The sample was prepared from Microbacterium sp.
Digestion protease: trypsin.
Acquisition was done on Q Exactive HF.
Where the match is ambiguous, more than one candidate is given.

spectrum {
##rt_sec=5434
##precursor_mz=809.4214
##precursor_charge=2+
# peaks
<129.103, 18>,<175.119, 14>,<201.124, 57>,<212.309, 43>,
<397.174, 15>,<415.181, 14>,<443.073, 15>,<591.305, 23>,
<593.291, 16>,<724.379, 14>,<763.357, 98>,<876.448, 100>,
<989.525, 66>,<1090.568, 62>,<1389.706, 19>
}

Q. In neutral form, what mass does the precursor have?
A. 1616.828 Da [(m/z − 1.00728) × 2].

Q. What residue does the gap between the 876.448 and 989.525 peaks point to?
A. Observed 113.077, residue mass 113.084, matched to leucine or isoleucine (L/I).

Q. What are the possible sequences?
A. EVADLTILGDESSIR 0.99

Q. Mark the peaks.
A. 175.119 (y(1)); 591.305 (y(5)); 763.357 (y(7)); 876.448 (y(8)); 989.525 (y(9)); 1090.568 (y(10)); 1389.706 (y(13)); 415.181 (b(4)); 397.174 (b(4)-H2O); 724.379 (b(7)-H2O); 201.124 (a(2))

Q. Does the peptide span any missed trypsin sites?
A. No missed sites.

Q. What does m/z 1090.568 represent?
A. The annotation at m/z 1090.568 is y(10), which stands for the last 10 residues (TILGDESSIR), charge 1+.

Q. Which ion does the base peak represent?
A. It is y(8) at m/z 876.448: the last 8 residues (LGDESSIR), charge 1+.